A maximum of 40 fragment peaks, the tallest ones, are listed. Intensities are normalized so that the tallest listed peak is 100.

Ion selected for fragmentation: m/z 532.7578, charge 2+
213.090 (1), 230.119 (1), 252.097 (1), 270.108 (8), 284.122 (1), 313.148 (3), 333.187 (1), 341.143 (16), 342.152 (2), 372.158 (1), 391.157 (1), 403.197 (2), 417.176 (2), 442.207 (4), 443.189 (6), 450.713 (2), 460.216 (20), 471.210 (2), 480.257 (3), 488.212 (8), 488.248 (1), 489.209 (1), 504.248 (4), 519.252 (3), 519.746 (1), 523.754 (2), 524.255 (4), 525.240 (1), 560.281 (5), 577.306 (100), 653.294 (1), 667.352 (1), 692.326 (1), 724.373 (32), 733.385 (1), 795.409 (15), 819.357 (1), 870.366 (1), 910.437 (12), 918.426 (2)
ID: GPDAFPFTGR
Posterior probability: 0.99
Calculated monoisotopic mass: 1063.5087 Da | Precursor error: -7.2 ppm | Share of listed intensity explained: 84% | Neutral mass: 1063.501 Da | Residues whose order the peaks leave open: T8-R10
Annotated peaks: 333.187 = y3, 480.257 = y4, 577.306 = y5, 724.373 = y6, 795.409 = y7, 910.437 = y8, 504.248 = y9^2, 270.108 = b3, 341.143 = b4, 488.212 = b5, 560.281 = y5-NH3, 252.097 = b3-H2O, 313.148 = a4, 460.216 = a5, 523.754 = parent-H2O^2, 284.122 = internal-PDA, 403.197 = internal-PFTG

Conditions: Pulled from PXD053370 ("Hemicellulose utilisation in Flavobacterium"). Origin (species): Flavobacterium sp. F52. Sample conditions: material: whole cells; medium: minimal A medium with glucose. The protease here was trypsin. Instrument: Orbitrap Fusion.